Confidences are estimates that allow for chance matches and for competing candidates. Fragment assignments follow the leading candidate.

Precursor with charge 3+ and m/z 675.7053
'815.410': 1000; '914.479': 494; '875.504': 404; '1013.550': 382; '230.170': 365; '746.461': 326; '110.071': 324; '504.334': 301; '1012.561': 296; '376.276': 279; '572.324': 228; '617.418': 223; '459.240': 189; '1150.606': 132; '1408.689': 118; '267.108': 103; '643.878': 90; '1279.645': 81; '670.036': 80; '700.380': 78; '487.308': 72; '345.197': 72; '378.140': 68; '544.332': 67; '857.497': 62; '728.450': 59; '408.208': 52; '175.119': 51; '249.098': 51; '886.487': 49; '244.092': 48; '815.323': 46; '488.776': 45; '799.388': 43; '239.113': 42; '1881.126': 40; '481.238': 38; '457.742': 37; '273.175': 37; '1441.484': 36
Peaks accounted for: y(1) 376.276; y(2) 504.334; y(3) 617.418; y(4) 746.461; y(5) 875.504; y(6) 1012.561; b(1) 345.197; b(2) 459.240; b(3) 572.324; b(4) 700.380; b(5) 815.410; b(6) 914.479; b(7) 1013.550; b(8) 1150.606; b(9) 1279.645; b(10) 1408.689; y(2)-NH3 487.308; y(4)-H2O 728.450; y(5)-H2O 857.497; a(3) 544.332; a(6) 886.487; precursor-NH3^3 670.036; int. HE-CO 239.113; int. QD 244.092; int. HE-H2O 249.098; int. HE 267.108; Imm-H 110.071; intact tag 230.170
Candidate: (tmt)-DNIQDVVHEEIQK(tmt)
Certainty: 99%
Also possible: none close
Mods: a TMT 6/10/11-plex tag on the N-terminus and a TMT 6/10/11-plex tag on K13; Chemical formula: C82[13C]8H147N21[15N]2O29; Share of listed intensity explained: 91%; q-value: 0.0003; Neutral mass: 2024.094 Da; Order not shown by the fragments: none

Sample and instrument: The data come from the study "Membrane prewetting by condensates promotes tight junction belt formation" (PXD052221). The sample under study is from Canis lupus familiaris. Experimental condition: strain: MDCK-II. Digestion of the proteins employed trypsin. Source instrument: Orbitrap Fusion Lumos.